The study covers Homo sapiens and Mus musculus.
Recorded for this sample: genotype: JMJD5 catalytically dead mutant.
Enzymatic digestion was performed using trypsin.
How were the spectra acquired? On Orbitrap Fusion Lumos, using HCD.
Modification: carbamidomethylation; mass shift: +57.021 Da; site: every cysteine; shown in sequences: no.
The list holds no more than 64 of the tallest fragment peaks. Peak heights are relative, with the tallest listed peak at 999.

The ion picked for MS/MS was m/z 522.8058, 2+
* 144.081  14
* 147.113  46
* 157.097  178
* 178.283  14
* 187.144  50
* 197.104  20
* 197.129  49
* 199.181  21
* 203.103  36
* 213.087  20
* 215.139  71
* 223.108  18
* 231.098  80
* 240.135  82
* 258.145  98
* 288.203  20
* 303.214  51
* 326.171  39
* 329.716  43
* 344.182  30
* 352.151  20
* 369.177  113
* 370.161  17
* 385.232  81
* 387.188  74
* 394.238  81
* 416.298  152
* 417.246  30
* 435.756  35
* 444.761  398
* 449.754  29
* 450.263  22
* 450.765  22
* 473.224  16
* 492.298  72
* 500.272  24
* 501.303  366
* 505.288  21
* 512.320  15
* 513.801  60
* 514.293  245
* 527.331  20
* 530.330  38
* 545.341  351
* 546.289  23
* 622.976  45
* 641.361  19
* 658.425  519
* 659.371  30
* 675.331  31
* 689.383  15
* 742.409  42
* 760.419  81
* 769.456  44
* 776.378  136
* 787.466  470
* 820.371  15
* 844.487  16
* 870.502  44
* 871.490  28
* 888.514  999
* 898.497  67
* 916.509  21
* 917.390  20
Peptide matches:
1) KEELERLK (0.95)
Calculated mass: 1043.5975 Da; Bond coverage: 6 of 7; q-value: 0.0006; Precursor neutral mass: 1043.597 Da; Order taken from the database: R6-L7
Annotated peaks: y1 (147.113) | y3 (416.298) | y4 (545.341) | y5 (658.425) | y5^2 (329.716) | y6 (787.466) | y6^2 (394.238) | y7 (916.509) | b2 (258.145) | b3 (387.188) | b4 (500.272) | b7 (898.497) | b7^2 (449.754) | y4-H2O (527.331) | y6-H2O (769.456) | y6-H2O^2 (385.232) | b2-H2O (240.135) | b3-H2O (369.177) | b3-NH3 (370.161) | a7 (870.502) | prec-H2O^2 (513.801) | prec-NH3^2 (514.293) | int(LERL) (512.320)